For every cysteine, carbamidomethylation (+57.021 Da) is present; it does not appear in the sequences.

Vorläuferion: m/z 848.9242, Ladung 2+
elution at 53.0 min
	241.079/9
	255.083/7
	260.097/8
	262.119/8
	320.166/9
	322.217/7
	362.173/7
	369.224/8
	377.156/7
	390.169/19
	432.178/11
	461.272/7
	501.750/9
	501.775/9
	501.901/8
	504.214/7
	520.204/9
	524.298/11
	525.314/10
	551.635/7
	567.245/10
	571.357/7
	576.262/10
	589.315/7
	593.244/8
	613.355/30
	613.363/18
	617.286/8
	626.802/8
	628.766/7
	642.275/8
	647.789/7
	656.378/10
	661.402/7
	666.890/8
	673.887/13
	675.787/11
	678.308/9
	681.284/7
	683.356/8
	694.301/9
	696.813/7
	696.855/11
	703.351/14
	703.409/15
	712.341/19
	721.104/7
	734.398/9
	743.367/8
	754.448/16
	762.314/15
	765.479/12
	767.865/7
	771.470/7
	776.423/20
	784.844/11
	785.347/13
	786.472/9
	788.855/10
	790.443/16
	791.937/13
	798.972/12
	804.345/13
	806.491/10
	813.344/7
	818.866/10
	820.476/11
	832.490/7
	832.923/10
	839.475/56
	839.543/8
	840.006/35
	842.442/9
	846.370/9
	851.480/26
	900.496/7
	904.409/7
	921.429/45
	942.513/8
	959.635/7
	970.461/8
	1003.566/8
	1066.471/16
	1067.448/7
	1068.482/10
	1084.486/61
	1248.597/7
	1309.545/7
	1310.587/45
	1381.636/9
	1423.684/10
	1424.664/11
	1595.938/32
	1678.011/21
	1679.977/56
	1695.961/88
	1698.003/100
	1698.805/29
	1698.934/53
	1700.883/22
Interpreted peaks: {"b5": 432.178, "y6": 613.355, "b7": 694.301, "y7": 776.423, "b9-NH3": 904.409, "b9": 921.429, "y9": 1003.566, "b10-H2O": 1066.471, "b10-NH3": 1067.448, "b10": 1084.486, "b12": 1310.587, "b13": 1423.684}
Putative peptide: TADGSYVNLYPELLAA (prob. 0.85)
Formula: C77H117N17O26
Theoretical neutral mass: 1695.8356 Da
Mass error: -1.0 ppm
Explained intensity: 18%
Cleavages seen: 6 of 15
From protein: Alpha-galactosidase (melA, P06720)
Protein positions: 214-229
Protein's organism: Escherichia coli
Precursor neutral mass: 1695.834 Da
Residues whose order the peaks leave open: T1-S5, Y6-V7, N8-L9, P11-E12, L14-A16

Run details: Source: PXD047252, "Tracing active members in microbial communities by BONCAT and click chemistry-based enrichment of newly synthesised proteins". The study's record names Saccharomyces cerevisiae and Escherichia coli str. K-12 substr. W3110. The digesting enzyme was trypsin. Which instrument? Bruker Daltonics timsTOF series.